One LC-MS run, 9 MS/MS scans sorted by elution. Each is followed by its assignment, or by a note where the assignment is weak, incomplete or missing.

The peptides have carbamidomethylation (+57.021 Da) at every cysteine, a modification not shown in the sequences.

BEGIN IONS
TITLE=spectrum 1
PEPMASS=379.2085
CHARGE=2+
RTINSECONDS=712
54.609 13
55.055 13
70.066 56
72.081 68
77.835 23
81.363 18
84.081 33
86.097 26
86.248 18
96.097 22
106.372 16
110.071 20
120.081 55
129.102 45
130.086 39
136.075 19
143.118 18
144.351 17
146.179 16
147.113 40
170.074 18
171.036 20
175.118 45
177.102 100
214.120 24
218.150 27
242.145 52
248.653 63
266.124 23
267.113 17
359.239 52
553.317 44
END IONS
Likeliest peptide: not identified

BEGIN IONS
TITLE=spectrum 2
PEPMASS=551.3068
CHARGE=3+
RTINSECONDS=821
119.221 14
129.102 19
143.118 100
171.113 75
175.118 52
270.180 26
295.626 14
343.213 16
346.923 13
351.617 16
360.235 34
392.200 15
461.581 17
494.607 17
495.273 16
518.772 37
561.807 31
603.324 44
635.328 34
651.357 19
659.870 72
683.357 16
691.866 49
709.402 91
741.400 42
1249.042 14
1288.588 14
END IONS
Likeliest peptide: no peptide assigned

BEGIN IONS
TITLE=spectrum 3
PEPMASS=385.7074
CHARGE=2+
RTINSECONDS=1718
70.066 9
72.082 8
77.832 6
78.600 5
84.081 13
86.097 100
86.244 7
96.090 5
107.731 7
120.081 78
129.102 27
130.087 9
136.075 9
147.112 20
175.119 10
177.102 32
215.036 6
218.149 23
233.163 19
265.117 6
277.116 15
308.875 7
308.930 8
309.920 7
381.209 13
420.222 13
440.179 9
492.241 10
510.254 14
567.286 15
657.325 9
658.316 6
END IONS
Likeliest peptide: none found

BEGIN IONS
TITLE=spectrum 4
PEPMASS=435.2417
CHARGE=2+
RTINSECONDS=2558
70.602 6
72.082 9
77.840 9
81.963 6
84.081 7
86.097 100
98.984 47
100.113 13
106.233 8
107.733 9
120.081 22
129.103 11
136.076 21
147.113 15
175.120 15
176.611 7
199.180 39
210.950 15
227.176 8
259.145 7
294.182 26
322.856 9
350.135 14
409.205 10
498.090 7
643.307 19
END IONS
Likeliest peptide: no peptide assigned

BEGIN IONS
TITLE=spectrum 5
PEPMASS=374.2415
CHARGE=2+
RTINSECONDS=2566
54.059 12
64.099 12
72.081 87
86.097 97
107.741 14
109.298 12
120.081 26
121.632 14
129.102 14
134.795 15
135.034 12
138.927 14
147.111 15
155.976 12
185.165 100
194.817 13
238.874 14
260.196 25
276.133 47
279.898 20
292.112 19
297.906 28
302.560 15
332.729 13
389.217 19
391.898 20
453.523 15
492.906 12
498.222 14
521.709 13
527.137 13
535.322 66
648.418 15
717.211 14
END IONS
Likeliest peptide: no confident match

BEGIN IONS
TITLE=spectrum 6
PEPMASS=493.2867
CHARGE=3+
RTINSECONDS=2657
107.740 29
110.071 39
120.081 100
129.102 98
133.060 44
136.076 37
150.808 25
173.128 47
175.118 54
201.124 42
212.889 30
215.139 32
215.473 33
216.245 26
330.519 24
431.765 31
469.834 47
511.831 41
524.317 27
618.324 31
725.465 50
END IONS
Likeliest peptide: unknown

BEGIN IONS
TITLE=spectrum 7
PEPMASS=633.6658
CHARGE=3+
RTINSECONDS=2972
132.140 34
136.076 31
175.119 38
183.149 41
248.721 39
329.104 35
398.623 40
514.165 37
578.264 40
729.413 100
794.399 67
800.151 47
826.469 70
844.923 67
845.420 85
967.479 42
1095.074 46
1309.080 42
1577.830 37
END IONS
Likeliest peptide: no confident match

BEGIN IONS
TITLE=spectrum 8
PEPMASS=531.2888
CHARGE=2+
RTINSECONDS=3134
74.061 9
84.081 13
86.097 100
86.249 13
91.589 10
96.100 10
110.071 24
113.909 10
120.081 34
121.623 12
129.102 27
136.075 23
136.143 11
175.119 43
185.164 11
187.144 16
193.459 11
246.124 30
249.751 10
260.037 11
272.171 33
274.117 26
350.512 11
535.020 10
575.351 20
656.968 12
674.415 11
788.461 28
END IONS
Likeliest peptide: SWNVTSVIR
Posterior probability: 70%
Alternatives: nothing close
Labelled peaks: 74.061 (immonium T), 86.097 (immonium L/I), 175.119 (y(1)+), 246.124 (a(2)+), 274.117 (b(2)+), 575.351 (y(5)+), 674.415 (y(6)+), 788.461 (y(7)+)

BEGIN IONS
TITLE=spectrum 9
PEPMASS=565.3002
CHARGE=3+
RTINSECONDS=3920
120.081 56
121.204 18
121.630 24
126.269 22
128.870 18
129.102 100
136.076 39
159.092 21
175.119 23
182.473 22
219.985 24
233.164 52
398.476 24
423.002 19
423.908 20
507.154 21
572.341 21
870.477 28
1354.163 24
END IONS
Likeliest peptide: unassigned

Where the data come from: Derived from Aspergillus brasiliensis CBS 101740. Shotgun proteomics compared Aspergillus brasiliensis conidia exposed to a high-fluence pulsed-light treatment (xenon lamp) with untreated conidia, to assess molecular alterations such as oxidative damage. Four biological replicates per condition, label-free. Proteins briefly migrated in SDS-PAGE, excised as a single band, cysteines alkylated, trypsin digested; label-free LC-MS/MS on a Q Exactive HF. Recorded for this sample: strain: CBS 101740; material: conidia; treatment: pulsed light; dose: 1.24 J/cm2. The protein sample was treated with trypsin for digestion. The spectra were recorded on Q Exactive HF.